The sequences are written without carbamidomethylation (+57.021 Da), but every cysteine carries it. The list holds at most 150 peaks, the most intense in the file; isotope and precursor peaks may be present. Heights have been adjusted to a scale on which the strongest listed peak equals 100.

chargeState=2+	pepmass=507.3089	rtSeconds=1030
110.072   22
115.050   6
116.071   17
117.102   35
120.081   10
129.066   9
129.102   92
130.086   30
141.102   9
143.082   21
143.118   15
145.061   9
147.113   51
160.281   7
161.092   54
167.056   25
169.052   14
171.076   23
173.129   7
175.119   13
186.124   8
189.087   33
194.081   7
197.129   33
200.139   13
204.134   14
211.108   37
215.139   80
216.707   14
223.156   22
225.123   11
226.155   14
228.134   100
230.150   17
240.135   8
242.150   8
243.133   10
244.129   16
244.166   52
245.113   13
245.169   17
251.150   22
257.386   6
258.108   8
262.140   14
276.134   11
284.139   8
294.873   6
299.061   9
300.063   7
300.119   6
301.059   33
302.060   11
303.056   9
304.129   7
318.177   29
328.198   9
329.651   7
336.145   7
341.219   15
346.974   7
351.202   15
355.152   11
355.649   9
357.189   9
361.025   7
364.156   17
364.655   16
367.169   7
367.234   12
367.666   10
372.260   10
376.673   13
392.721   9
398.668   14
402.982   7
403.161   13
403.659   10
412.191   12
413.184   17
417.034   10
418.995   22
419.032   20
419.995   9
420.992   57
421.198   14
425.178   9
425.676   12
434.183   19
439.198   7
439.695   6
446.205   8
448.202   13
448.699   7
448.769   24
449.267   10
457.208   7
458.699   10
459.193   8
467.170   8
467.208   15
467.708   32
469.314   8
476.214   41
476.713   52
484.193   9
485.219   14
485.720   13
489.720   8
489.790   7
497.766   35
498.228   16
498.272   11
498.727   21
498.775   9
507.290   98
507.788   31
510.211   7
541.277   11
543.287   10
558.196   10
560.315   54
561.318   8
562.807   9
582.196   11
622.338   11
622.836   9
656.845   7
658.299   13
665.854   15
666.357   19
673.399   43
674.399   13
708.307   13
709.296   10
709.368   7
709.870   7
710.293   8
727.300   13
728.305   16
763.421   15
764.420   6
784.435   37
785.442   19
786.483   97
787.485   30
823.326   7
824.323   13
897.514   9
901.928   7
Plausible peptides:
* VQLIK(gg)NGK 0.99
Mods: a diglycine remnant of ubiquitin on K5
Formula: C44H80N14O13
Precursor error: +0.3 ppm
Intensity explained: 24%
Bond coverage: 6 of 7
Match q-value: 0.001
Organism: Phaffia rhodozyma
Measured neutral mass: 1012.603 Da
Peaks accounted for:
129.102,y(1)-H2O
130.086,y(1)-NH3
147.113,y(1)
186.124,y(2)-H2O
200.139,a(2)
204.134,y(2)
211.108,b(2)-NH3
228.134,b(2)
318.177,y(3)
341.219,b(3)
469.314,internal-LIK(gg)
543.287,y(4)-NH3
560.315,y(4)
561.318,y(4) iso1
673.399,y(5)
674.399,y(5) iso1
786.483,y(6)
787.485,y(6) iso1
897.514,y(7)-NH3

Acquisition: The specimen is from Phaffia rhodozyma. The sample: strain: CBS 6938; genotype: wild type; material: cells; time: 12 h culture; extract: K-ε-GG ubiquitin remnant peptide enrichment. Proteolysis was carried out with trypsin. Mass spectrometer: Q Exactive HF-X. Fragmentation method: HCD.